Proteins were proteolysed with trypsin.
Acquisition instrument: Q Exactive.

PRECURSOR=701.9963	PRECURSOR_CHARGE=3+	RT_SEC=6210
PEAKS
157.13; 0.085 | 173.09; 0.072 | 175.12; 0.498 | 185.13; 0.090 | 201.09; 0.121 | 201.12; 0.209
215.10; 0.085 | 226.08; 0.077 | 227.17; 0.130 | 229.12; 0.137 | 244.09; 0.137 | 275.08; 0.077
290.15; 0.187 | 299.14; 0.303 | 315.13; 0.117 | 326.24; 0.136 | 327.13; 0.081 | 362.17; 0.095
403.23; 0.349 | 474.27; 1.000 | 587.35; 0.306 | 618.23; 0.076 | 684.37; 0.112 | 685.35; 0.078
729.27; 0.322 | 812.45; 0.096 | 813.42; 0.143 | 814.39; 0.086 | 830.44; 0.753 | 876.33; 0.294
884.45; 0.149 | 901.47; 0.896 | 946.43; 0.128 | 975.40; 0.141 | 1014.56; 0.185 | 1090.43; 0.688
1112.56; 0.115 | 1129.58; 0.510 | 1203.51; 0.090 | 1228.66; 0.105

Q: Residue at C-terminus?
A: Arginine (R)

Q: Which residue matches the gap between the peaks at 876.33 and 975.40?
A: Gap of 99.07 observed, consistent with residue mass 99.07 for valine (V).

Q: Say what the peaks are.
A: 175.12 y1, 290.15 y2, 403.23 y3, 474.27 y4, 587.35 y5, 830.44 y7, 901.47 y8, 1014.56 y9, 1129.58 y10, 1228.66 y11, 327.13 b2, 729.27 b6, 876.33 b7, 975.40 b8, 1090.43 b9, 1203.51 b10, 684.37 y6-17, 884.45 y8-17, 1112.56 y10-17, 299.14 a2, 157.13 int IA-28, 173.09 int AE-28, 185.13 int IA, 201.09 int AE, 201.12 int DI-28, 215.10 int VD, 226.08 int EN-18, 229.12 int DI, 244.09 int EN, 275.08 int GGC(+57.02), 315.13 int AEN, 362.17 int FVD

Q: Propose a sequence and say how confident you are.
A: YYGGC(+57.02)QFVDIAENLAIDR
ID confidence: 0.99
Other possibilities: none close

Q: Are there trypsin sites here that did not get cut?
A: Zero missed sites.

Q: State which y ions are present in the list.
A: y1, y2, y3, y4, y5, y7, y8, y9, y10 and y11.